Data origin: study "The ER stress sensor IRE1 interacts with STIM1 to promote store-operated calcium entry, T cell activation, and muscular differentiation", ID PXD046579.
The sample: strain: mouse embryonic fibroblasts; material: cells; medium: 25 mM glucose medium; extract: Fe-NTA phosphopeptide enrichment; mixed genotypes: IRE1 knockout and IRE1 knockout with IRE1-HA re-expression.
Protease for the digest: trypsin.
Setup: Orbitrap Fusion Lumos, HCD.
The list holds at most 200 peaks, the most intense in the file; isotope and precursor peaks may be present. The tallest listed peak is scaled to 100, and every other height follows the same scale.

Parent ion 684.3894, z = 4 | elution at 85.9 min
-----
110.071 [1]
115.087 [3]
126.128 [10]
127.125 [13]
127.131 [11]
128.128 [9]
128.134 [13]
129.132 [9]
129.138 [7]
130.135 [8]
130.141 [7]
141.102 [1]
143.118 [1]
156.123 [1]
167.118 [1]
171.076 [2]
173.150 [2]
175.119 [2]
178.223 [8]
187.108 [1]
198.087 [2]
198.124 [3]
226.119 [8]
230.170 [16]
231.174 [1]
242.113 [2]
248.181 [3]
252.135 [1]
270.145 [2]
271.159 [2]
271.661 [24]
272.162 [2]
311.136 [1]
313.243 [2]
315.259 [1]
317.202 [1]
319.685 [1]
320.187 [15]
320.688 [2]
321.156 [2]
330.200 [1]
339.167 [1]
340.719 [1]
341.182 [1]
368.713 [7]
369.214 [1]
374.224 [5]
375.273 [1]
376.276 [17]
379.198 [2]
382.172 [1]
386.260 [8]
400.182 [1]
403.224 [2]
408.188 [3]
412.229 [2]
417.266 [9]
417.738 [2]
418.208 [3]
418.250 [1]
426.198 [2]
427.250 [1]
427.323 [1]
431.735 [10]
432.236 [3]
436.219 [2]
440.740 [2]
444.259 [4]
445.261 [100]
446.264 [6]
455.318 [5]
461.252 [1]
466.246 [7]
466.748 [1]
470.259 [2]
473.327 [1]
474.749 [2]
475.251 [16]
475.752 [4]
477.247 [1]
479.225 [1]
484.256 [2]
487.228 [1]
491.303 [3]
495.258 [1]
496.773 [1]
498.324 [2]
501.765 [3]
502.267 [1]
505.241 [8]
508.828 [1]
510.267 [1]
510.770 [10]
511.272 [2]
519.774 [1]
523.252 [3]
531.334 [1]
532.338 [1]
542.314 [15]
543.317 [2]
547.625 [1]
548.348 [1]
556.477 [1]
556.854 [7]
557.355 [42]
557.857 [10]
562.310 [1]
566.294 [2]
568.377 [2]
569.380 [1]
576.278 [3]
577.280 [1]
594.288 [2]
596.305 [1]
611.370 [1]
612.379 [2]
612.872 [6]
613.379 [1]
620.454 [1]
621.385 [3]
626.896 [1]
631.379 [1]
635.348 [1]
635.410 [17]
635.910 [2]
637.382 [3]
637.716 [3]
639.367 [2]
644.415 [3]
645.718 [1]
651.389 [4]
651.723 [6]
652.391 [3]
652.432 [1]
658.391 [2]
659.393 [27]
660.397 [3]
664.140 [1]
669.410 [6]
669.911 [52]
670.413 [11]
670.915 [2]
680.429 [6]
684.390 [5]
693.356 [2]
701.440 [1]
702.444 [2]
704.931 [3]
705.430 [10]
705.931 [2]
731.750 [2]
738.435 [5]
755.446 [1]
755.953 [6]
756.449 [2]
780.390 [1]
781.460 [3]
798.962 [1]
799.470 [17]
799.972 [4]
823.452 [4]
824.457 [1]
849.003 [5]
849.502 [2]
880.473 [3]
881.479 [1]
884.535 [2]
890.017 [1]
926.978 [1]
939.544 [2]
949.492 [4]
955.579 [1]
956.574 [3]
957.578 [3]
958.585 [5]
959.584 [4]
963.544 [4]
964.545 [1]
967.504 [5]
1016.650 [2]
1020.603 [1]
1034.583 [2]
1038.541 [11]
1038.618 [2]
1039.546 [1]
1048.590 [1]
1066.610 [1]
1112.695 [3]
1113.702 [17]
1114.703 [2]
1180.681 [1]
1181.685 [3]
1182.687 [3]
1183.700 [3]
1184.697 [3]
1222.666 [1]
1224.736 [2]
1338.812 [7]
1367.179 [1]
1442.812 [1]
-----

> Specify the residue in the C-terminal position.
K = lysine.

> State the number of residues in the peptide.
Length: 22 residues.

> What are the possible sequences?
[+229.1629]-SGAPPPSGSAVSTAPQPK[+229.1629]PADK[+229.1629]
Confidence in the match: 99%

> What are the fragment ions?
ion	m/z
tag reporter	126.128
tag reporter	127.125
tag reporter	127.131
tag reporter	128.128
tag reporter	128.134
tag reporter	129.132
tag reporter	129.138
tag reporter	130.135
tag reporter	130.141
int. VS	187.108
int. PQ-CO	198.124
int. PQ	226.119
cleaved tag	230.170
cleaved tag isotope	231.174
int. PSG	242.113
int. TAP-H2O	252.135
int. TAP	270.145
b1	317.202
y4++	330.200
int. PPSG	339.167
b2	374.224
y1	376.276
int. PPPS	379.198
int. PSGSA	400.182
a3	417.266
int. PPSGS	426.198
b3-H2O	427.250
int. PK[+229.1629]-CO	427.323
int. PPPSG	436.219
b3	445.261
b3 isotope	446.264
int. PK[+229.1629]	455.318
y2	491.303
y5++	508.828
int. PPPSGS	523.252
b4	542.314
b4 isotope	543.317
y6-H2O++	548.348
y6++	557.355
y6++ isotope	557.857
a5	611.370
y7-H2O++	612.379
y7-NH3++	612.872
y7-NH3++ isotope	613.379
y7++	621.385
b5	639.367
y4	659.393
y4 isotope	660.397
y8++	669.911
y8++ isotope	670.413
y8++ 2nd isotope	670.915
int. PQPK[+229.1629]	680.429
precursor++++	684.390
y9++	705.430
y9++ isotope	705.931
y18+++	731.750
int. PK[+229.1629]PAD	738.435
y10++	755.953
y10++ isotope	756.449
y11++	799.470
y11++ isotope	799.972
b7	823.452
b7 isotope	824.457
y12++	849.003
y12++ isotope	849.502
b8	880.473
b8 isotope	881.479
b9-H2O	949.492
b9	967.504
y5	1016.650
b10	1038.541
b10 isotope	1039.546
y17++	1048.590
y6	1113.702
y6 isotope	1114.703
y7-NH3	1224.736
y8	1338.812

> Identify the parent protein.
SRSF protein kinase 1 (Srpk1, O70551), residues 241 to 262.

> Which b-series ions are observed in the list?
b1, b2, b3, b4, b5, b7, b8, b9 and b10.

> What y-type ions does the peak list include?
y1, y2, y4, y5, y6, y7, y8, y9, y10, y11, y12, y17 and y18.

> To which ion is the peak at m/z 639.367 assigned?
Assignment for m/z 639.367: b5, i.e. the first 5 residues (SGAPP), charge 1+.